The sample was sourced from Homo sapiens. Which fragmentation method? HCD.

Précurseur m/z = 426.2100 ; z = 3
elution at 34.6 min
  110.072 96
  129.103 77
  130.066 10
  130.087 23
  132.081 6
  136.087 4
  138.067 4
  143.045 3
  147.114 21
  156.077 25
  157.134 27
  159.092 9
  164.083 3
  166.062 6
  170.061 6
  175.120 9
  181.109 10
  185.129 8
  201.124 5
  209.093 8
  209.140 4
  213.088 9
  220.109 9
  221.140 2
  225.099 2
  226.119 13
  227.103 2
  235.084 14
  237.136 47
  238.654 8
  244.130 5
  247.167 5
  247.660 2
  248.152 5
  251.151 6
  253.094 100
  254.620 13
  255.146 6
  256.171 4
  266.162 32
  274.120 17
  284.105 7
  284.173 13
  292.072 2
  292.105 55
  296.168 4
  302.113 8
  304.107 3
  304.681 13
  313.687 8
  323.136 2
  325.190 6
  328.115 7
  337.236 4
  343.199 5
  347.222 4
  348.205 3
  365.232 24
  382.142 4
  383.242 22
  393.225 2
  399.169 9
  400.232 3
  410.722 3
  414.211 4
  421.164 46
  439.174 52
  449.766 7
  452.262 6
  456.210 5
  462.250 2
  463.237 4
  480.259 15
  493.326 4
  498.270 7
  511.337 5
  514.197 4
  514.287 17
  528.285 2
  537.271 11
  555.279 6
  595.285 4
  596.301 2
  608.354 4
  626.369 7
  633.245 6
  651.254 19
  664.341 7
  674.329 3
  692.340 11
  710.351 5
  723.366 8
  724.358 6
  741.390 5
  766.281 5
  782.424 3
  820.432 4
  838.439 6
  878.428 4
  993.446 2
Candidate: HDWPDDKVHK
Match confidence: high
Modifications: none | Elemental formula: C57H81N17O17 | Theoretical neutral mass: 1275.5996 Da | Precursor error: +6.7 ppm | Intensity explained: 66% | Bond coverage: 8 of 9 | Species: Homo sapiens | Measured neutral mass: 1275.608 Da | Order not fixed by the main ion series: H1-D2
Annotated peaks: 110.072 -> Imm-H; 129.103 -> y1-H2O; 130.087 -> y1-NH3; 147.114 -> y1; 159.092 -> Imm-W; 209.140 -> int VH-CO; 213.088 -> int PD; 225.099 -> a2; 235.084 -> b2-H2O; 237.136 -> int VH; 244.130 -> int DK; 247.660 -> y4-NH3^2+; 253.094 -> b2; 256.171 -> y4^2+; 266.162 -> y2-H2O; 274.120 -> int DW-CO; 284.173 -> y2; 302.113 -> int DW; 304.681 -> y5-H2O^2+; 313.687 -> y5^2+; 328.115 -> int PDD; 343.199 -> int DKV; 365.232 -> y3-H2O; 383.242 -> y3; 399.169 -> int DWP; 410.722 -> y7-H2O^2+; 421.164 -> b3-H2O; 439.174 -> b3; 456.210 -> int PDDK; 480.259 -> int DKVH; 493.326 -> y4-H2O; 511.337 -> y4; 514.197 -> int DWPD; 555.279 -> int PDDKV; 608.354 -> y5-H2O; 626.369 -> y5; 633.245 -> b5-H2O; 651.254 -> b5; 692.340 -> int PDDKVH; 724.358 -> y6-NH3; 741.390 -> y6; 766.281 -> b6; 820.432 -> y7-H2O; 838.439 -> y7; 993.446 -> b8